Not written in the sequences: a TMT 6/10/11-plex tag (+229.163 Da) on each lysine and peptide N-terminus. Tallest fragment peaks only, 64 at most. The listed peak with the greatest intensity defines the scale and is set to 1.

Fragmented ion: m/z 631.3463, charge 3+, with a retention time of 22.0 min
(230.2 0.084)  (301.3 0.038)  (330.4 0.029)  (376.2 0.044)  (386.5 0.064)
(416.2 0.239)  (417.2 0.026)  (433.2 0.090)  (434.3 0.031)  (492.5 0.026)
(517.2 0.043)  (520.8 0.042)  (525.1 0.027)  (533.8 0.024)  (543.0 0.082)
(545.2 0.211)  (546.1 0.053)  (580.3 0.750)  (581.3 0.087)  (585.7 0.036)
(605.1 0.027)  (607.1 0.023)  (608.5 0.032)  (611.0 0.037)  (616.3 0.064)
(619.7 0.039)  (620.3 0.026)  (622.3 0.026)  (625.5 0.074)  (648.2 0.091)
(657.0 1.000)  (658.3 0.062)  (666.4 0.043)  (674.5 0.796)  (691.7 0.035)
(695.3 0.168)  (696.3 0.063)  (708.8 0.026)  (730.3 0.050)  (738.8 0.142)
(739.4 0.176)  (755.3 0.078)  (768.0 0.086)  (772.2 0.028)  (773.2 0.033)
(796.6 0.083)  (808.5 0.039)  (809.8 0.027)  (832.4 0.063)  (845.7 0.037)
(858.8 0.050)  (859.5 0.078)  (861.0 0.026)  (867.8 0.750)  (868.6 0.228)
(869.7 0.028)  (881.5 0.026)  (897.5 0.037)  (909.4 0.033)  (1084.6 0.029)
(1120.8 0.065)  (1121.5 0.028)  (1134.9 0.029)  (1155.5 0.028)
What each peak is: y1 +K 376.2, y2 +G 433.2, y3 +F 580.3, y4 +D 695.3, y5 +I 808.5, y6 +T 909.4, y10^2 674.5, y11^2 +E 738.8, y12^2 +D 796.6, b1 +A 301.3, b2 +D 416.2, b3 +E 545.2, b4 +A 616.3, b5 +R 772.2, b8 +PNT 1084.6, b8^2 543.0, b10^2 +ID 657.0, b5-17 755.3, a3 517.2, b10-18^2 or b10-17^2 648.2, b2+i 417.2, y2+i 434.3, b3+i 546.1, y3+i 581.3, y4+i 696.3
Assignment: ADEARPNTIDFGK
Probability correct: 99%
Could also be: none
Mods: only the fixed ones
Elemental formula: C77[13C]8H136N20[15N]2O26
Calculated monoisotopic mass: 1891.0205 Da
Bonds covered: 11 of 12
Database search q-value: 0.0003
Protein: Receptor-type tyrosine-protein phosphatase F (PTPRF, P10586)
Taxon: Homo sapiens
Observed mass: 1891.017 Da

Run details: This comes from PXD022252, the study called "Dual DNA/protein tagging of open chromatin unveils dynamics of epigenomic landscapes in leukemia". This one is from Homo sapiens. Recorded for this sample: material: nuclear lysate; extract: streptavidin enrichment of biotin-tagged chromatin proteins. enzyme=trypsin. Measured on LTQ Orbitrap (CID). Fragment masses are of low resolution, good to about 0.5 m/z.